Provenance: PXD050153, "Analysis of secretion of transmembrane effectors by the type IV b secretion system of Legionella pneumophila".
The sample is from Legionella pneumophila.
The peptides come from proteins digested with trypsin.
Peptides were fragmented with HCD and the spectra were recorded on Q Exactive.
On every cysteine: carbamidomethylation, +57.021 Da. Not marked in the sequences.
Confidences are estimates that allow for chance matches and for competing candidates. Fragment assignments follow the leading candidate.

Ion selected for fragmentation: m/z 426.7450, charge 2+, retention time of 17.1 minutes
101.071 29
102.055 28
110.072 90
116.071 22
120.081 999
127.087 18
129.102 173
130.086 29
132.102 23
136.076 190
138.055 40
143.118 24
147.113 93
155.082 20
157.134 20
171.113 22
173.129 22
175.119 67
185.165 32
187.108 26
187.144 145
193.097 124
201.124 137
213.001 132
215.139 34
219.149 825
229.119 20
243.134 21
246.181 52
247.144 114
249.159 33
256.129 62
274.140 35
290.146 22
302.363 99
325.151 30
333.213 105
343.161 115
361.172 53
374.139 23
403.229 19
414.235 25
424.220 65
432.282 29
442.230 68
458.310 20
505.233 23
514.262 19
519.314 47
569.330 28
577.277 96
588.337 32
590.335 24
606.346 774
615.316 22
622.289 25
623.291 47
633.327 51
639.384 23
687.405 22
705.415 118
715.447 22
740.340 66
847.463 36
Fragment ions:
  147.113 y1 +K
  246.181 y2 +V
  333.213 y3 +S
  432.282 y4 +V
  519.314 y5 +S
  606.346 y6 +S
  705.415 y7 +V
  247.144 b2 +FV
  129.102 y1-H2O
  130.086 y1-NH3
  588.337 y6-H2O
  687.405 y7-H2O
  219.149 a2
  187.108 int(VS)
  256.129 int(VSS-H2O)
  274.140 int(VSS)
  361.172 int(SSVS)
  120.081 F immonium
Peptide call: FVSSVSVK
Estimated confidence: 0.99
Could also be: n/a
Monoisotopic mass: 851.4753 Da
Precursor mass error: +0.2 ppm
Backbone bonds with an ion: 7 of 7
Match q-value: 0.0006
Neutral mass: 851.475 Da
Order taken from the database: none